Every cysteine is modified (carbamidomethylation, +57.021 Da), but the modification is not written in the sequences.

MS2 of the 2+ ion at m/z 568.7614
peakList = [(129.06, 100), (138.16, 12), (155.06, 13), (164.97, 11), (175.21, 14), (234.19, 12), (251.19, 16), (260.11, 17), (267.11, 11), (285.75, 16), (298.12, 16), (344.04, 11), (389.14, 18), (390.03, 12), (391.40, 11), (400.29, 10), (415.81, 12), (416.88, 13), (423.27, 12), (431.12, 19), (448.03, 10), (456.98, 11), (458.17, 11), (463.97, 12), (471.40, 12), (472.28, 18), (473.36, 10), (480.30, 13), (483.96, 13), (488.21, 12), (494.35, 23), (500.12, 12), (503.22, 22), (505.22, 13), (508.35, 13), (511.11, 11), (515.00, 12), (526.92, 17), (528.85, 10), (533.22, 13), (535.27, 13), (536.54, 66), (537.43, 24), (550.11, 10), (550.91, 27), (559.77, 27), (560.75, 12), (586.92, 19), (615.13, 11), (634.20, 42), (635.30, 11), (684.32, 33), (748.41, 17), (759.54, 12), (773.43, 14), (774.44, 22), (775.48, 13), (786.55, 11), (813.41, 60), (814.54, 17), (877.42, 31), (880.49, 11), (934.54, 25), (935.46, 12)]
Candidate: MKENPM(+15.99)TNR
Posterior probability: 0.99
Modifications: oxidation on M6; Elemental formula: C44H77N15O16S2; Calculated monoisotopic mass: 1135.5114 Da; Matched intensity: 17%; Precursor neutral mass: 1135.508 Da; Stretches of unproven order: M1-K2, P5-N8
Interpreted peaks:
175.21,y1
260.11,b2
389.14,b3
503.22,b4
559.77,p-H2O 2+
634.20,y5
635.30,y5 13C
748.41,y6
877.42,y7

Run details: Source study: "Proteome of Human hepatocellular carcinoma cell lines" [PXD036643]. The material is from Homo sapiens. Sample details: run type: fraction series; strain: HCCLM3; material: cultured cells; health: hepatocellular carcinoma; medium: DMEM with 10% fetal bovine serum; extract: whole-cell lysate tryptic peptides, high-pH reversed-phase fractionated; fraction: 3. Proteins were proteolysed with trypsin. Mass spectrometer Q Exactive HF, fragmentation HCD. Fragment tolerance: 0.5 m/z.